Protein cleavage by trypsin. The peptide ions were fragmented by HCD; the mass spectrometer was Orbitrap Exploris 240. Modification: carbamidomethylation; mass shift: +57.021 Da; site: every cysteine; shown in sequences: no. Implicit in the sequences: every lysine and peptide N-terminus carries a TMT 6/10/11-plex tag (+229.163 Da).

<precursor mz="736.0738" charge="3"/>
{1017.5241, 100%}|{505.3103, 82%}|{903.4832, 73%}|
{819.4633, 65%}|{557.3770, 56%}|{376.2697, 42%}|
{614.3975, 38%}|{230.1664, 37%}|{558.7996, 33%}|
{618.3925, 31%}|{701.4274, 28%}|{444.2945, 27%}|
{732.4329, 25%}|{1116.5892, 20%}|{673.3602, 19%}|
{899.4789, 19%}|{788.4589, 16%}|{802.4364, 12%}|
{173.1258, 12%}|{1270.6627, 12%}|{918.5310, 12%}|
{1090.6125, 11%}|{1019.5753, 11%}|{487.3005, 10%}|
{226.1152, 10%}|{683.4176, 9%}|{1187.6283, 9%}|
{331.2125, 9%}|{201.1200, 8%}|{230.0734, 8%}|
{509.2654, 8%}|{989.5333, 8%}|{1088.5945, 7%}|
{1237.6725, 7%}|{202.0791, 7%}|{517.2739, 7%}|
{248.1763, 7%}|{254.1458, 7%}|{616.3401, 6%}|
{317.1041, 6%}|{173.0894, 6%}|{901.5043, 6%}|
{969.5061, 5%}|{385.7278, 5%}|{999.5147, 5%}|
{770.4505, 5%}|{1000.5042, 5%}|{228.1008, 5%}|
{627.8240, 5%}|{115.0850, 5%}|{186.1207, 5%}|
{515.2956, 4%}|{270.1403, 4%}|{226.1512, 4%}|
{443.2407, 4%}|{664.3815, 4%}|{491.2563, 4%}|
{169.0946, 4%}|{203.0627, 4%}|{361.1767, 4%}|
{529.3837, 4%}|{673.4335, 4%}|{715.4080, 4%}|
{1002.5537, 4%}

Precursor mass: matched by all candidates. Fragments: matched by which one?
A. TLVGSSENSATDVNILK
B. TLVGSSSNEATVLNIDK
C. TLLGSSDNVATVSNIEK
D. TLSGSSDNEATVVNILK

Candidate C. For the b and y ions, the match counts are 5 for A, 3 for B, 18 for C and 3 for D.

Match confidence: firm, 99%
Annotated peaks: y1 = 376.2697; y2 = 505.3103; y3 = 618.3925; y4 = 732.4329; y5 = 819.4633; y6 = 918.5310; y7 = 1019.5753; y8 = 1090.6125; b1 = 331.2125; b2 = 444.2945; b3 = 557.3770; b4 = 614.3975; b5 = 701.4274; b6 = 788.4589; b7 = 903.4832; b8 = 1017.5241; b9 = 1116.5892; b10 = 1187.6283; y2-H2O = 487.3005; y4-NH3 = 715.4080; y5-NH3 = 802.4364; y6-NH3 = 901.5043; y7-NH3 = 1002.5537; b5-H2O = 683.4176; b6-H2O = 770.4505; b8-H2O = 999.5147; b8-NH3 = 1000.5042; b11-H2O = 1270.6627; a3 = 529.3837; a5 = 673.4335; a8 = 989.5333; a9 = 1088.5945; int(AT) = 173.0894; int(TV-CO) = 173.1258; int(TV) = 201.1200; int(SN) = 202.0791; int(SD) = 203.0627; int(DN) = 230.0734; int(SDN) = 317.1041; whole tag = 230.1664